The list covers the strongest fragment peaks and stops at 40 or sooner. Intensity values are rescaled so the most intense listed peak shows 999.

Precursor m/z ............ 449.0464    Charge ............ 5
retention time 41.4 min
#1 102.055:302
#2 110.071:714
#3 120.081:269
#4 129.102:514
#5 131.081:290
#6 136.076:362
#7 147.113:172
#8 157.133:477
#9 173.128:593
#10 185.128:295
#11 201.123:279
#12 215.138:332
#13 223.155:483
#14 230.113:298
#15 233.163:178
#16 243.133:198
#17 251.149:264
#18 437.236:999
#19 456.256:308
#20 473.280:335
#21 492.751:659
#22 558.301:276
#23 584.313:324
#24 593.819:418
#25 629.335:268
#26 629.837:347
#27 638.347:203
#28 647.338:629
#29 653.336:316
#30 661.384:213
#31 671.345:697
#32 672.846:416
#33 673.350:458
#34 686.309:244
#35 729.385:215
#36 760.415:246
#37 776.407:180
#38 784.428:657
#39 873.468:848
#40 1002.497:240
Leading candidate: VREAQSLISAAIEPDKKEEK (very high, 99%)
PTMs: none
Monoisotopic mass: 2240.2012 Da
Mass error: -2.5 ppm
Intensity explained: 75%
Protein match: Serine/arginine-rich splicing factor 11 (SRSF11, Q05519)
Residues: 226-245
Taxon: Homo sapiens
Precursor neutral mass: 2240.196 Da
Annotated peaks: 147.11 y1, 661.38 y5, 776.41 y6, 873.47 y7, 437.24 y7++, 1002.50 y8, 558.30 y9++, 593.82 y10++, 629.34 y11++, 672.85 y12++, 729.39 y13++, 456.26 b4, 584.31 b5, 671.35 b6, 784.43 b7, 129.10 y1-H2O, 492.75 y8-H2O++, 120.08 b2-NH3++, 653.34 b6-H2O, 157.13 internal AI-CO, 173.13 internal SL-CO, 185.13 internal AI, 201.12 internal SL, 215.14 internal IE-CO, 230.11 internal SAA, 243.13 internal IE, 102.06 Imm-E, 629.84 y11++ isotope, 673.35 y12++ isotope

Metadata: Sample origin: Homo sapiens. The sample: extract: whole proteome; method: triplex SILAC (light/medium/heavy), basic reversed-phase fractionation, Q Exactive; silac mix: light lenalidomide 1 uM, medium lenalidomide 10 uM, heavy DMSO; fraction: 08. The peptides come from proteins digested with trypsin. MS/MS fragmentation: HCD.